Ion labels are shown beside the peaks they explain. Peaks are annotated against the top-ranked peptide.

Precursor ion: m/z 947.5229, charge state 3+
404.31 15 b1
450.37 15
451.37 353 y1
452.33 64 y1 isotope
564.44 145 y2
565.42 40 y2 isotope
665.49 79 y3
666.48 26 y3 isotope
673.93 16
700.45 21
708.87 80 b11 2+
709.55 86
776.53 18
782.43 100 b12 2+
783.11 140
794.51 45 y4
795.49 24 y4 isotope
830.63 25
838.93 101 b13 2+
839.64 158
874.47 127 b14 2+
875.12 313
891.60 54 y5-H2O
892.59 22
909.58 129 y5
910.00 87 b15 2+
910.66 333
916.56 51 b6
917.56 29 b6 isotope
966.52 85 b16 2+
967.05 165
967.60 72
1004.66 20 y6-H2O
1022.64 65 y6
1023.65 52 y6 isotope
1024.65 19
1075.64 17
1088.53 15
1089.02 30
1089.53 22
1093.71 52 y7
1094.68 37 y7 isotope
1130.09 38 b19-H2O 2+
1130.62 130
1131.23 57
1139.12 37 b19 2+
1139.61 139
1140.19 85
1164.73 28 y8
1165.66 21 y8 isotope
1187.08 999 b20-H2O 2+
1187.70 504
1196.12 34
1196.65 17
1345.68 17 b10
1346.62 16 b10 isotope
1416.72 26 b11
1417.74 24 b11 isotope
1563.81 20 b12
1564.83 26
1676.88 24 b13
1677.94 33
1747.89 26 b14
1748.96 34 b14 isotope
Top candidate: (tmtpro)-VAVNDIGNEEAFLAAIDETIK(tmtpro)
Certainty: very high, 99%
Next best: none
Elemental formula: C114[13C]14H208N26[15N]4O41
Calculated mass: 2839.5464 Da
Explained intensity: 56%
Cleavages seen: 13 of 20
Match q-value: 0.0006
Termini: one end was not made by the enzyme
Residues the ladder does not order: A2-I6, G7-E10

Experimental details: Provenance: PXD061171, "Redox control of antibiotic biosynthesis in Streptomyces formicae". The sample is from Streptomyces formicae. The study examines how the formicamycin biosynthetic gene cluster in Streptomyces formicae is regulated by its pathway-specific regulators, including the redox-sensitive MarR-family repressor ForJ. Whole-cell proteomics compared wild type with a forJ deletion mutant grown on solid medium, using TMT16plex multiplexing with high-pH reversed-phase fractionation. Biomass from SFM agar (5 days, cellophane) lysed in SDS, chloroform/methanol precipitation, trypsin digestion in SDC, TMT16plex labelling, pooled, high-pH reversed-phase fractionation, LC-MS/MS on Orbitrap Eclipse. Conditions of this sample: material: whole-cell biomass; medium: SFM agar; time: 5 days growth. The sample was digested using trypsin. The spectra come from Orbitrap Eclipse, and fragmentation was by CID. The fragment scans are low resolution (about ±0.5 m/z).